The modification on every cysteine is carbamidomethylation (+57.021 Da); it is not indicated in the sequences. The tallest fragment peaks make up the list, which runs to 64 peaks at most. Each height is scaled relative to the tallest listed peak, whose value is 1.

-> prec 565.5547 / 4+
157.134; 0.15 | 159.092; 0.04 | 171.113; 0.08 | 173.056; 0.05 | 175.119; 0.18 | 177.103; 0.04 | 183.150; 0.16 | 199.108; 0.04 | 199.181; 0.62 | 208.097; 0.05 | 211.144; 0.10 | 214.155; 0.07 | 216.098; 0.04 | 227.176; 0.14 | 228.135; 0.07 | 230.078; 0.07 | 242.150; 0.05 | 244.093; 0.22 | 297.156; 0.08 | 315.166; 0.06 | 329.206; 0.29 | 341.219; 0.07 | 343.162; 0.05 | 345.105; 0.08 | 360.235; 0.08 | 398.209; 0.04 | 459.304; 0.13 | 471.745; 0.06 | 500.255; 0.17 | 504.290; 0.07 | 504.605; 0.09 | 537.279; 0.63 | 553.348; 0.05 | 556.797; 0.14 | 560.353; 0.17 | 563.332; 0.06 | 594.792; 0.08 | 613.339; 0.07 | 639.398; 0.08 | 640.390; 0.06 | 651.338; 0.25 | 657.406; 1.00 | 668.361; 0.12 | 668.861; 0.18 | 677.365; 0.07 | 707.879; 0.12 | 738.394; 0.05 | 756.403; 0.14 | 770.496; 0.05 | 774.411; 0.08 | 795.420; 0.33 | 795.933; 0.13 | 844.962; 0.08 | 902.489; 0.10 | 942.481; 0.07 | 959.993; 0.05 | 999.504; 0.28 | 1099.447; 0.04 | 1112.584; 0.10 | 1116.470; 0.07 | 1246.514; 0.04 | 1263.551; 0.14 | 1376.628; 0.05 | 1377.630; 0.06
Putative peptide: LINDDVWNRDTFIPTVGKR
Confidence in the match: 0.99
Modifications: none
Elemental formula: C101H159N29O30
Theoretical neutral mass: 2258.1808 Da
Precursor error: +3.9 ppm
Share of listed intensity explained: 52%
Bond coverage: 11 of 18
Observed mass: 2258.190 Da
Matched peaks: imm(W) 159.092; internal-PT-CO 171.113; y1 175.119; internal-IP-CO 183.150; internal-PT 199.108; a2 199.181; internal-IP 211.144; b2 227.176; internal-IN 228.135; internal-ND 230.078; y6 2+ 329.206; b3 341.219; internal-NDD 345.105; y3 360.235; y4 459.304; y18 4+ 537.279; y5 560.353; y6-H2O 639.398; y6 657.406; y7 770.496; y14 2+ 844.962; y15 2+ 902.489; y16 2+ 959.993
Another precursor seems to contribute: GDAVQLIGFGSFGSGKR, 3+, precursor 565.97. Ions: b2 173.056; b3 244.093; b4 343.162; y5 504.290; y7 738.394; y9 942.481; y10 999.504; y11 1112.584

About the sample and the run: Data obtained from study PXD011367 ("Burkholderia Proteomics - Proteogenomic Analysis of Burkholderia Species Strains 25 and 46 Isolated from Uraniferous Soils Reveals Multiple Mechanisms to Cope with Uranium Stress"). The specimen is from Burkholderia sp. H5.7(2011). Recorded for this sample: strain: SRS-46; genome: SAMN08567954; material: cells; treatment: untreated (no uranium); dose: 0 µM uranium; time: 1 day; medium: 4 M medium with 0.04% yeast extract. Digestion of the proteins employed trypsin. Instrument = Q Exactive.